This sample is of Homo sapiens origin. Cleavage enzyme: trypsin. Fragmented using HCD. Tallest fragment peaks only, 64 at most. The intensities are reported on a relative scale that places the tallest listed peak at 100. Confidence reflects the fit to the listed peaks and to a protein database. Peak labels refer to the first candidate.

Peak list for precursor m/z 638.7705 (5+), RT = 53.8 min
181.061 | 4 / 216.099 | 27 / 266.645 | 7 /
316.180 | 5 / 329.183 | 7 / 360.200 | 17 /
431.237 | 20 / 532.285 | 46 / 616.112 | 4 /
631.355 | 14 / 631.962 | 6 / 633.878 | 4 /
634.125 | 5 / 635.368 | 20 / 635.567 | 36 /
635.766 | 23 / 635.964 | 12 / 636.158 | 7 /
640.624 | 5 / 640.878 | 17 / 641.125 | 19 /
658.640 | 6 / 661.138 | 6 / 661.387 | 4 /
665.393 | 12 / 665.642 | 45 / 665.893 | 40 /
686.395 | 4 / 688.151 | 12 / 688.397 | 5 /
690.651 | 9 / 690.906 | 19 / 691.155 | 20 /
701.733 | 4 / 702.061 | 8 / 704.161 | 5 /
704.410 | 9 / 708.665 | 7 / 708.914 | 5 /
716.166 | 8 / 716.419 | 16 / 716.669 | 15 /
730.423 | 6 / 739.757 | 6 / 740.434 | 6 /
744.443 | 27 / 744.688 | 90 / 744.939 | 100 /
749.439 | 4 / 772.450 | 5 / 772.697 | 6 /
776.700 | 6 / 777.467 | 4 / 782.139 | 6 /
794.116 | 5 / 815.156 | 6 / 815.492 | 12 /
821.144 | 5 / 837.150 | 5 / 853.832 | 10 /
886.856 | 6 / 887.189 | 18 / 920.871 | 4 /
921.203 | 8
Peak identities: b2 at 216.099 | y5++ at 266.645 | y6++ at 316.180 | b3 at 329.183 | y3 at 360.200 | y4 at 431.237 | y5 at 532.285 | y6 at 631.355 | y15+++ at 635.368 | b6-H2O at 665.393 | y17+++ at 701.733 | y17+++ 13C at 702.061 | y7 at 730.423 | b13-NH3++ at 777.467 | b20+++ at 853.832 | b21+++ at 886.856 | b21+++ 13C at 887.189
Suggested sequence: SQLLLQKYIAQRKWKKHFYVVTAANR (0.90)
Modifications: none | Formula: C149H237N43O35 | Theoretical neutral mass: 3188.8087 Da | Precursor mass error: +2.3 ppm | Explained intensity: 25% | Backbone bonds with an ion: 9 of 25 | From protein: Myosin light chain kinase 3 (MYLK3, Q32MK0) | Measured neutral mass: 3188.816 Da